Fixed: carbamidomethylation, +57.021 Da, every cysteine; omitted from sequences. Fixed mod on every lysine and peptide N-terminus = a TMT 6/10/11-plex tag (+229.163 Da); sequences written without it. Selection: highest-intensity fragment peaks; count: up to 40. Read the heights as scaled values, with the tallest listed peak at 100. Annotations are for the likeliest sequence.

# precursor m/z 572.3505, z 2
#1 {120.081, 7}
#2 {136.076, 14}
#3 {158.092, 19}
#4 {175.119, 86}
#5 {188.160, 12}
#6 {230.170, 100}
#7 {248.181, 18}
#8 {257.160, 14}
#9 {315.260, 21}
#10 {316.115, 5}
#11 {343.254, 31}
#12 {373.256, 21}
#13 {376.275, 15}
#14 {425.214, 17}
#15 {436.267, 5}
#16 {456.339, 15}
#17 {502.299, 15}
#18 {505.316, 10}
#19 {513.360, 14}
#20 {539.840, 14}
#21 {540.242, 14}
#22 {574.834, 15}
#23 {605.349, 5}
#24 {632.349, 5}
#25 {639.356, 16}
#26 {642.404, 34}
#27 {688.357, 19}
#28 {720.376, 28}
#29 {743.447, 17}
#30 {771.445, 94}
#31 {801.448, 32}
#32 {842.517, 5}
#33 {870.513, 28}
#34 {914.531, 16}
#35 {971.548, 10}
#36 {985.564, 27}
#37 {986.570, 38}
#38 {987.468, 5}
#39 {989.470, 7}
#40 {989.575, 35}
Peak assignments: y_1-NH3 at 158.092, y_1 at 175.119, tag ion at 230.170, y_2-NH3 at 257.160, a_1 at 315.260, internal GEE at 316.115, b_1 at 343.254, y_3 at 373.256, b_2 at 456.339, y_4 at 502.299, b_3 at 513.360, b_4 at 642.404, y_6 at 688.357, a_5 at 743.447, b_5 at 771.445, y_7 at 801.448, a_6 at 842.517, b_6 at 870.513
Likeliest peptide: LLGEEVVR
Match confidence: firm
Formula: C48[13C]4H91N12[15N]O15
Monoisotopic mass: 1142.6862 Da
Intensity explained: 63%
Bond coverage: 7 of 7
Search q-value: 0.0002
Protein: Telomere length regulation protein TEL2 homolog (TELO2, Q9Y4R8)
Residues: 187-194
Precursor neutral mass: 1142.686 Da

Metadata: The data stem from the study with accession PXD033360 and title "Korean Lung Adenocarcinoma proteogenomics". Organism: Homo sapiens. Sample details: material: lung tissue; clinical group: never-smoker lung adenocarcinoma without EGFR or ALK alteration; extract: tryptic peptides, high-pH reversed-phase fraction, global proteome; fraction: 16. Proteins were digested with trypsin. Precursors were fragmented using HCD; instrument: Q Exactive.